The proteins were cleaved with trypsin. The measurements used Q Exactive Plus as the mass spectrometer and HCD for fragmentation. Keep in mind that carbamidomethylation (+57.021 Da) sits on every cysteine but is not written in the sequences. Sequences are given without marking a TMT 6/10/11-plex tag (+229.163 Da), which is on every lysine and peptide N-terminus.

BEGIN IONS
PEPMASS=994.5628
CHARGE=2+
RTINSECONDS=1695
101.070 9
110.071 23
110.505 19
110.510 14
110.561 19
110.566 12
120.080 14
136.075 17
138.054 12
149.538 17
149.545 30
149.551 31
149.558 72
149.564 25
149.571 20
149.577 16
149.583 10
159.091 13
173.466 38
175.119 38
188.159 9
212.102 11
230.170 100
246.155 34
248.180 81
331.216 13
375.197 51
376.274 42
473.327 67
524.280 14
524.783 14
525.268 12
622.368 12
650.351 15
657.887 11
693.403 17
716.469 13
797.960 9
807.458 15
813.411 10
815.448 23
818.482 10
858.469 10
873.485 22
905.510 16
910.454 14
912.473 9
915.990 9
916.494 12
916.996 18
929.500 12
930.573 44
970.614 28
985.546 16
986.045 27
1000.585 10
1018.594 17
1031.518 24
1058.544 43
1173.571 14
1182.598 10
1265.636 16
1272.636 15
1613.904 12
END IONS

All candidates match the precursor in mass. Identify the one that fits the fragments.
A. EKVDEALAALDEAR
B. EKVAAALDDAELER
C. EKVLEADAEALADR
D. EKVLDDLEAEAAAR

A

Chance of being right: 90%
Peak labels: 175.119: y1, 230.170: intact tag, 246.155: y2, 331.216: a1, 375.197: y3, 622.368: b7++, 657.887: b8++, 693.403: b9++, 716.469: b2, 807.458: b11++, 815.448: y13++, 858.469: y8, 912.473: y9-NH3, 929.500: y9, 930.573: b4, 985.546: precursor-H2O++, 986.045: precursor-NH3++, 1058.544: y10, 1173.571: y11, 1272.636: y12, 1613.904: b11